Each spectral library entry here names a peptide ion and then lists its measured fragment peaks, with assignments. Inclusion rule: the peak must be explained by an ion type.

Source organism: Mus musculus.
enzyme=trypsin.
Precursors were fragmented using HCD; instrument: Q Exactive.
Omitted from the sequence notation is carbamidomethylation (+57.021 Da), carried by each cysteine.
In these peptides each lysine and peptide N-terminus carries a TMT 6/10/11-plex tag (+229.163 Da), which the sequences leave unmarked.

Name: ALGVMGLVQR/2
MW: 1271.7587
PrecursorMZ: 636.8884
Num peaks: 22
101.071 5 immonium Q
104.053 4 immonium M
112.087 2 immonium R-NH3
158.092 7 y(1)-NH3
175.119 25 y(1)
230.170 100 tag ion
273.212 9 a(1)
286.150 4 y(2)-NH3
301.207 14 b(1)
303.177 1 y(2)
386.296 1 a(2)
414.291 6 b(2)
471.313 8 b(3)
542.386 7 a(4)
570.381 19 b(4)
701.422 4 b(5)
703.392 1 y(6)
758.443 18 b(6)
843.533 2 a(7)
859.481 9 y(8)
871.528 9 b(7)
972.564 8 y(9)
How sure: very strong

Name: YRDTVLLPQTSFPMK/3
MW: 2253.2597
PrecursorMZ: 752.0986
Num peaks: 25
101.071 34 immonium Q
120.081 14 immonium F
230.170 100 tag ion
302.688 12 y(3)^2+
327.166 8 internal-PQT
332.685 8 b(3)^2+
376.276 69 y(1)
383.208 3 b(4)^2+
432.743 8 b(5)^2+
489.284 22 b(6)^2+
507.316 17 y(2)
545.826 21 b(7)^2+
594.354 7 b(8)^2+
604.369 81 y(3)
658.383 8 b(9)^2+
787.452 8 y(12)-NH3^2+
795.965 49 y(12)^2+
838.469 12 y(5)
847.453 7 b(5)-NH3
939.519 13 y(6)
949.568 12 a(6)
977.565 26 b(6)
1062.652 24 a(7)
1090.647 25 b(7)
1164.627 6 y(8)
How sure: strong